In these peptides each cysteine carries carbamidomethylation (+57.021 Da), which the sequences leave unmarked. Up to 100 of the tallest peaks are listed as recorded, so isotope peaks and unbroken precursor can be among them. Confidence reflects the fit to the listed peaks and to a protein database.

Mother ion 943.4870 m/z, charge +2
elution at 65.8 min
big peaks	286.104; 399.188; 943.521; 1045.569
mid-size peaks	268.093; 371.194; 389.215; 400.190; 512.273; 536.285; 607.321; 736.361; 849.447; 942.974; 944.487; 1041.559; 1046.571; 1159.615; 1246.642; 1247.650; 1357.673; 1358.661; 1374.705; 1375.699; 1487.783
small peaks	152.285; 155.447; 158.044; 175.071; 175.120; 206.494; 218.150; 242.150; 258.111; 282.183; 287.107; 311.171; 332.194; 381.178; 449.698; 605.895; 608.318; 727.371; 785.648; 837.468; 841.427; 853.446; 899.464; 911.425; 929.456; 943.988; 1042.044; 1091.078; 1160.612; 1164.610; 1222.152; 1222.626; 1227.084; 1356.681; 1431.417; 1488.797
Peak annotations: 218.150: y2 +AK, 332.194: y3 +N, 389.215: y4 +G, 536.285: y5 +F, 607.321: y6 +A, 736.361: y7 +E, 849.447: y8 +L, 1045.569: y10 +PV, 1159.615: y11 +N, 1246.642: y12 +S, 1374.705: y13 +Q, 1487.783: y14 +L, 158.044: b1 +[+27.9949]-E, 286.104: b2 +Q, 399.188: b3 +L, 512.273: b4 +L, 1356.681: y13-H2O, 1357.673: y13-NH3, 268.093: b2-H2O, 381.178: b3-H2O, 258.111: a2, 371.194: a3, 242.150: internal QL, 311.171: internal NPV, 287.107: b2 iso1, 400.190: b3 iso1, 1046.571: y10 iso1, 1160.612: y11 iso1, 1247.650: y12 iso1, 1375.699: y13 iso1, 1488.797: y14 iso1
Likeliest peptide: [+27.9949]-EQLLQSNPVLEAFGNAK (probable)
PTMs: formylation on the N-terminus | Formula: C83H132N22O28 | Calculated monoisotopic mass: 1884.9581 Da | Error: +0.7 ppm | Share of listed intensity explained: 75% | Cleavages seen: 14 of 16 | Measured neutral mass: 1884.959 Da | Order not shown by the fragments: P8-V9, A16-K17

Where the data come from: The analysed material came from Homo sapiens. Sample conditions: strain: HEK-293T; material: cells; genotype: Flag empty vector; treatment: anti-Flag immunoprecipitation; time: 48 h after transfection; extract: Flag M2-agarose pull-down, SDS-PAGE. Enzyme used for proteolysis: trypsin. Instrument = Orbitrap Fusion Lumos; fragmentation = HCD.